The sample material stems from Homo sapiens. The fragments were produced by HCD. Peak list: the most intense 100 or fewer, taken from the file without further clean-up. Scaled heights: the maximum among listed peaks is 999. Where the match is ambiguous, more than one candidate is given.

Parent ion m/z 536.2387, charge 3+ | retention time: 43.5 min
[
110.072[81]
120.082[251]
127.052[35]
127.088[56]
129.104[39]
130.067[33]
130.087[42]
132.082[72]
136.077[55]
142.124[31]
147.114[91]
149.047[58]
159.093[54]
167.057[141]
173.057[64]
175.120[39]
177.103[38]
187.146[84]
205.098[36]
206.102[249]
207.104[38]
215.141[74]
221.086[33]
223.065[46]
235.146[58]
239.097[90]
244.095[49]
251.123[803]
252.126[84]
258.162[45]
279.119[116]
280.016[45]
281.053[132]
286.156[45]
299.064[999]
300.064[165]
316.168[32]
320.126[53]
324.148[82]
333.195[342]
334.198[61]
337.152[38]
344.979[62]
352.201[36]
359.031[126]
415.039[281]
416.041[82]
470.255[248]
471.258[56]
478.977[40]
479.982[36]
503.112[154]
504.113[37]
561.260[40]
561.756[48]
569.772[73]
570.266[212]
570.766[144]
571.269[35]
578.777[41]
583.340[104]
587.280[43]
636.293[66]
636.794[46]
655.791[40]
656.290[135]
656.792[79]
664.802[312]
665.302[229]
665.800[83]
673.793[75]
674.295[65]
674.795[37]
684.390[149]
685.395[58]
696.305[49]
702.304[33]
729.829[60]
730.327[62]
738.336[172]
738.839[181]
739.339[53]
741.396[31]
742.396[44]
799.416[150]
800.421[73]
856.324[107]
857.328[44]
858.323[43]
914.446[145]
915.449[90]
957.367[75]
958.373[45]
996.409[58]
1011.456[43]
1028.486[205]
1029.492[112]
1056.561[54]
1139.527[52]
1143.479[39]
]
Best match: MFGDQNDDTLHWK
P(correct): 99%
Mods: none; Elemental formula: C70H99N19O23S; Bond coverage: 12 of 12; Residues whose order the peaks leave open: none
Ions assigned: {"110.072": "imm. H", "120.082": "imm. F", "129.104": "y1-H2O", "130.087": "y1-NH3", "147.114": "y1", "159.093": "imm. W", "173.057": "int(GD)", "177.103": "int(FG-CO)", "187.146": "int(TL-CO)", "205.098": "int(FG)", "215.141": "int(TL)", "244.095": "int(DQ)", "251.123": "a2", "252.126": "a2 isotope", "279.119": "b2", "316.168": "y2-NH3", "320.126": "int(FGD)", "324.148": "int(HW)", "333.195": "y2", "334.198": "y2 isotope", "352.201": "int(TLH)", "470.255": "y3", "471.258": "y3 isotope", "569.772": "y9-H2O 2+", "570.266": "y9-NH3 2+", "570.766": "y9-NH3 2+ isotope", "571.269": "y9-NH3 2+ 2nd isotope", "578.777": "y9 2+", "583.340": "y4", "636.293": "y10 2+", "636.794": "y10 2+ isotope", "655.791": "y11-H2O 2+", "656.290": "y11-NH3 2+", "656.792": "y11-NH3 2+ isotope", "664.802": "y11 2+", "665.302": "y11 2+ isotope", "665.800": "y11 2+ 2nd isotope", "684.390": "y5", "685.395": "y5 isotope", "729.829": "y12-NH3 2+", "730.327": "y12-NH3 2+ isotope", "738.336": "y12 2+", "738.839": "y12 2+ isotope", "739.339": "y12 2+ 2nd isotope", "799.416": "y6", "800.421": "y6 isotope", "914.446": "y7", "915.449": "y7 isotope", "1011.456": "y8-NH3", "1028.486": "y8", "1029.492": "y8 isotope", "1139.527": "y9-NH3"}